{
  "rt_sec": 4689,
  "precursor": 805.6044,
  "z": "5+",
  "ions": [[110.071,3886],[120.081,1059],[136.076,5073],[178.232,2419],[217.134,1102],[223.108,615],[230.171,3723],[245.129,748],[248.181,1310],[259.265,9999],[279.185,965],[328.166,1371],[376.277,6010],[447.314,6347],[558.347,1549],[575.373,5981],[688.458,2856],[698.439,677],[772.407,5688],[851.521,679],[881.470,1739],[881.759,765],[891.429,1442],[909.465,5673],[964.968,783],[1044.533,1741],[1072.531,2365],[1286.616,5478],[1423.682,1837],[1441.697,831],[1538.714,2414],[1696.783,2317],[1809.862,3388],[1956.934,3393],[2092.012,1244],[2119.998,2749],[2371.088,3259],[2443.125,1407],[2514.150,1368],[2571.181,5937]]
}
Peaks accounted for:
y1 +K(tmt): 376.277
y2 +A: 447.314
y3 +Q: 575.373
y4 +I: 688.458
y5 +Y: 851.521
b6: 772.407
b7 +H: 909.465
b8 +Y: 1072.531
b10 +VN(deam): 1286.616
b11 +H: 1423.682
b12 +D: 1538.714
b14 +SA: 1696.783
b15 +L: 1809.862
b16 +F: 1956.934
b17 +Y: 2119.998
b20 +HN(deam)A: 2443.125
b21 +A: 2514.150
b22 +G: 2571.181
y3-NH3: 558.347
a7: 881.470
a8: 1044.533
a17: 2092.012
internal PF-CO: 217.134
internal PF: 245.129
H immonium: 110.071
F immonium: 120.081
Y immonium: 136.076
whole tag: 230.171
Top candidate: (tmt)-EAGLGDHYVN(deam)HDSALFYHN(deam)AAGVPFTASYIQAK(tmt)
Conf.: 0.75
Other candidates: (tmt)-EAGLGDHYVN(deam)HDSALFYHNAAGVPFTASYIQAK(tmt) as its M+1 isotope (0.25)
Deamidation and a 13C precursor both add about 1 Da.
From protein: Protein CotJC (cotJC, Q45538); Protein's organism: Bacillus subtilis; Measured neutral mass: 4022.986 Da

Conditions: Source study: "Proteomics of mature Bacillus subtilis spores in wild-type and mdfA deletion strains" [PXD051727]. Species: Bacillus subtilis PY79. Sample details: strain: PY79; material: mature spores; extract: high pH reversed-phase peptide fraction; fraction: 4. The peptides come from proteins digested with trypsin. Instrument used: Orbitrap Fusion.